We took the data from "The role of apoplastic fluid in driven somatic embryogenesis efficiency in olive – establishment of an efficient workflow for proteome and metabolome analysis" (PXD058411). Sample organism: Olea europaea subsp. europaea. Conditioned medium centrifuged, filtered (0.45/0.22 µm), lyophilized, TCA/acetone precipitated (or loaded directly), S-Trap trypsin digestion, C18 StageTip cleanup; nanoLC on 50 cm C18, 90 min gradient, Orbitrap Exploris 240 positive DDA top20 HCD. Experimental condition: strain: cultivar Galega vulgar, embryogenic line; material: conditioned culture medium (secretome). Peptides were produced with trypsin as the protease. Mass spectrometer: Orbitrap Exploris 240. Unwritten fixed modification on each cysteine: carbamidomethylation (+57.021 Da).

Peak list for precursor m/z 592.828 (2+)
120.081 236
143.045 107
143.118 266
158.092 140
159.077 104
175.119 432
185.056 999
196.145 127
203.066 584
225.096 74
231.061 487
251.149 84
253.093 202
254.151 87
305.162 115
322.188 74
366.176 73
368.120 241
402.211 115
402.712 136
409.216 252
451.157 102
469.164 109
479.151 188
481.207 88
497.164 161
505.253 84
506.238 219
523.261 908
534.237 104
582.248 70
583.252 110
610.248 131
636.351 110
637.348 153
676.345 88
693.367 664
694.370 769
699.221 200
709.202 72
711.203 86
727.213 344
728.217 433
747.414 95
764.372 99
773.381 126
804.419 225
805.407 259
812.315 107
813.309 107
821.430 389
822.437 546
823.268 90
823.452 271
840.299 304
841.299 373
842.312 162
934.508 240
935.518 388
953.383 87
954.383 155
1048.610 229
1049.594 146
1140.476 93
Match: HLLQGINSFR, confident, 99%
Mods: none | Chemical formula: C53H85N17O14 | Share of listed intensity explained: 28% | Bonds covered: 8 of 9 | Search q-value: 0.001 | Precursor neutral mass: 1183.641 Da | Stretches of unproven order: H1-L2
Ions assigned:
| m/z | ion |
|---|---|
| 523.261 | y4 |
| 693.367 | y6 |
| 175.119 | y1 |
| 821.430 | y7 |
| 409.216 | y3 |
| 934.508 | y8 |
| 120.081 | imm. F |
| 506.238 | y4-NH3 |
| 158.092 | y1-NH3 |
| 305.162 | y2-NH3 |
| 402.211 | y7-H2O^2 |
| 636.351 | y5 |
| 676.345 | y6-NH3 |
| 505.253 | y4-H2O |
| 251.149 | b2 |
| 322.188 | y2 |